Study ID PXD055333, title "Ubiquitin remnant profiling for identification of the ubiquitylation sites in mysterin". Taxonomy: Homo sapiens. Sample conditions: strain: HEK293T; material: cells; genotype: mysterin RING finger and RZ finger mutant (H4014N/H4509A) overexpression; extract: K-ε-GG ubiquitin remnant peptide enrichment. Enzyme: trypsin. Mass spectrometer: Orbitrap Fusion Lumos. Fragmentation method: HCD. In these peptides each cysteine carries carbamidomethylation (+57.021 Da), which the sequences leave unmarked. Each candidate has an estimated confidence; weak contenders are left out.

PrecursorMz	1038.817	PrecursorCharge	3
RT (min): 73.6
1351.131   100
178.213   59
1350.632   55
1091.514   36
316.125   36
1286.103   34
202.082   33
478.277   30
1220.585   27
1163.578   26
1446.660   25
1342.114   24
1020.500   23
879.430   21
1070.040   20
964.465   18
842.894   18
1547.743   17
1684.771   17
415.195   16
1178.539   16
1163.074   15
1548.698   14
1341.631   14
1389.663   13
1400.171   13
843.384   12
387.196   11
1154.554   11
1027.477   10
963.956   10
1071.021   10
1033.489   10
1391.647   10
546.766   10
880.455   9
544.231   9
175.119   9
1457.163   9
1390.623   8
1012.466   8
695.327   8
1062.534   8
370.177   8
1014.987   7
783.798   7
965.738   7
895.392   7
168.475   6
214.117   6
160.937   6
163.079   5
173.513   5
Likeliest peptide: SNNVEMDWVLK[GG]HTGPNSPDTANDGFVR (very strong, 99%)
Modifications: a diglycine remnant of ubiquitin on K11; Elemental formula: C132H200N40O46S; Calculated monoisotopic mass: 3113.4261 Da; Intensity explained: 76%; Backbone bonds with an ion: 17 of 26; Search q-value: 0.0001; Protein match: Heterogeneous nuclear ribonucleoprotein H (HNRNPH1, P31943); Taxon: Homo sapiens; Residues the ladder does not order: S1-N2, H12-T13, P15-N16, P18-D19, T20-D23, G24-V26
Explained peaks: 175.119 is y1, 202.082 is b2, 214.117 is internal-NV, 316.125 is b3, 387.196 is a4, 415.195 is b4, 478.277 is y4, 544.231 is b5, 695.327 is y13^2, 842.894 is y16^2, 879.430 is y8, 963.956 is y17^2, 964.465 is y17^2 13C, 1012.466 is b17^2, 1020.500 is y18^2, 1070.040 is y19^2, 1091.514 is y10, 1154.554 is y20-17^2, 1163.074 is y20^2, 1163.578 is y20^2 13C, 1178.539 is y11, 1220.585 is y21^2, 1286.103 is y22^2, 1341.631 is y23-18^2, 1342.114 is y23-17^2, 1350.632 is y23^2, 1351.131 is y23^2 13C, 1389.663 is y13, 1391.647 is y24-17^2, 1400.171 is y24^2, 1446.660 is y14, 1457.163 is y25^2, 1684.771 is y16